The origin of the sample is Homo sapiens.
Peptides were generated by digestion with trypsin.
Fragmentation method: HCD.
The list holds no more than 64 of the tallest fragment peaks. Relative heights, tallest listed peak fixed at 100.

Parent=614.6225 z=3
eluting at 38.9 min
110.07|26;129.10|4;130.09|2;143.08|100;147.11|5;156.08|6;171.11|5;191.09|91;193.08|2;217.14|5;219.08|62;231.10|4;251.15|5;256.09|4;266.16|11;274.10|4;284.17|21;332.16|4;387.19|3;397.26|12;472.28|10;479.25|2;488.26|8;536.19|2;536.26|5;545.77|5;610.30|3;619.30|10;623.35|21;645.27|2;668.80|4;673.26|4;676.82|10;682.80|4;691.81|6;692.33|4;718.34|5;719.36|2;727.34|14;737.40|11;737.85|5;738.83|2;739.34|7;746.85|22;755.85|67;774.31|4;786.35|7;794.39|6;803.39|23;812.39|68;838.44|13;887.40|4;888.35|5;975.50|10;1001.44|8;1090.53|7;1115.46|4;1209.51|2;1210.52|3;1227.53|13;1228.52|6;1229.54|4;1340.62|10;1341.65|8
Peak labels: 110.07: imm. H, 129.10: y1-H2O, 130.09: y1-NH3, 147.11: y1, 171.11: int. LG, 191.09: a2, 219.08: b2, 251.15: int. LH, 256.09: int. GTD-H2O, 266.16: y2-H2O, 274.10: int. GTD, 284.17: y2, 332.16: b3, 387.19: int. LGTD, 397.26: y3, 479.25: y8-H2O^2, 488.26: y8^2, 545.77: y9^2, 610.30: y10-H2O^2, 619.30: y10^2, 623.35: y5, 676.82: y11^2, 718.34: y12-H2O^2, 727.34: y12^2, 737.40: y6, 746.85: y13-H2O^2, 755.85: y13^2, 803.39: y14-H2O^2, 812.39: y14^2, 838.44: y7, 975.50: y8, 1090.53: y9
Ranking:
* SMLGTDFN[Deamidated]HTNPELHK [almost certain, 99%]
Mods: deamidation on N8
Molecular formula: C79H120N22O27S
Precursor error: +2.3 ppm
Intensity explained: 68%
Observed mass: 1840.846 Da